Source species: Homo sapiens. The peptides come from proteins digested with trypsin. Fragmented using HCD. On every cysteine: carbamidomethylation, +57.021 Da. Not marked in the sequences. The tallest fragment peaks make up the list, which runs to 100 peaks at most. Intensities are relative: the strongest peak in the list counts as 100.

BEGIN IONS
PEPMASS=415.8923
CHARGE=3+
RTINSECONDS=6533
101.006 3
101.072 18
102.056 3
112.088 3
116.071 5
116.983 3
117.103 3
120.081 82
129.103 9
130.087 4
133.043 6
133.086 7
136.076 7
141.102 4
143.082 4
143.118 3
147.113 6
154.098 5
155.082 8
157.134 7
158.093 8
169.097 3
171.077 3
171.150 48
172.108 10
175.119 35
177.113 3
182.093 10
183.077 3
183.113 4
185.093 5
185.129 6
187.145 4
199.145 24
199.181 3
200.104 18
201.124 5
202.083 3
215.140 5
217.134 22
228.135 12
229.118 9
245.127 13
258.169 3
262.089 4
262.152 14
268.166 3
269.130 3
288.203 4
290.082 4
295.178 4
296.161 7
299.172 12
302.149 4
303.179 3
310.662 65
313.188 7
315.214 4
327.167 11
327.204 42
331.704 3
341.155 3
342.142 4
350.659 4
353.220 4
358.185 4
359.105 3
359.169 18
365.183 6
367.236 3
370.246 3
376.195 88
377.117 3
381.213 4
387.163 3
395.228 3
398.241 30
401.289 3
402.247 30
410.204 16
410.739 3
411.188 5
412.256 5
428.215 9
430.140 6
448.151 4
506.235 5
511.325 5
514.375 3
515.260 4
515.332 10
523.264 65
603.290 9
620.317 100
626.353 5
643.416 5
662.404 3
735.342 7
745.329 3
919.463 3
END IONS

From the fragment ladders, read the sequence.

Precursor at m/z 415.8923 and 3+, hence neutral mass 1244.655 Da.

The y series is read from the C-terminus and starts from water plus a proton (19.018):
y1 175.119: +156.101 = R
y2 262.152: +87.033 = S
y3 376.195: +114.043 = N
y4 523.264: +147.069 = F
y5 620.317: +97.053 = P
y6 735.342: +115.025 = D
y8 919.463: +184.121 = maybe A + L/I; order not shown
From the last y ion to the intact peptide (MH+): 326.20 = a gap (residues unknown)

From the N-terminus, the b series, with one proton (1.007) as its origin:
b2 199.145: +198.138 = a mass that would fit V + V
b3 327.204: +128.059 = Q
b4 398.241: +71.037 = A
b5 511.325: +113.084 = L/I
b6 626.353: +115.028 = D

What the steps support is [198.138 Da]QALDPFNSR; they leave the rest open. Read L as L or I.

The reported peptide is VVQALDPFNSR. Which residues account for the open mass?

Gap 198.138 -> VV (198.137)
Calculated mass 1244.651 Da; observed 1244.655 Da.

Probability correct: 0.99
Fragment matches: 175.119 is y1 | 262.152 is y2 | 376.195 is y3 | 523.264 is y4 | 620.317 is y5 | 310.662 is y5++ | 735.342 is y6 | 919.463 is y8 | 199.145 is b2 | 327.204 is b3 | 398.241 is b4 | 511.325 is b5 | 626.353 is b6 | 158.093 is y1-NH3 | 245.127 is y2-NH3 | 358.185 is y3-H2O | 359.169 is y3-NH3 | 506.235 is y4-NH3 | 603.290 is y5-NH3 | 302.149 is y5-NH3++ | 515.260 is y9-H2O++ | 381.213 is b4-NH3 | 171.150 is a2 | 370.246 is a4 | 157.134 is int(AL-CO) | 172.108 is int(QA-CO) | 185.129 is int(AL) | 200.104 is int(QA) | 201.124 is int(LD-CO) | 202.083 is int(NS) | 228.135 is int(VQ) | 229.118 is int(LD) | 299.172 is int(VQA) | 313.188 is int(QAL) | 412.256 is int(VQAL) | 428.215 is int(QALD) | 101.072 is imm Q | 112.088 is imm R-NH3 | 120.081 is imm F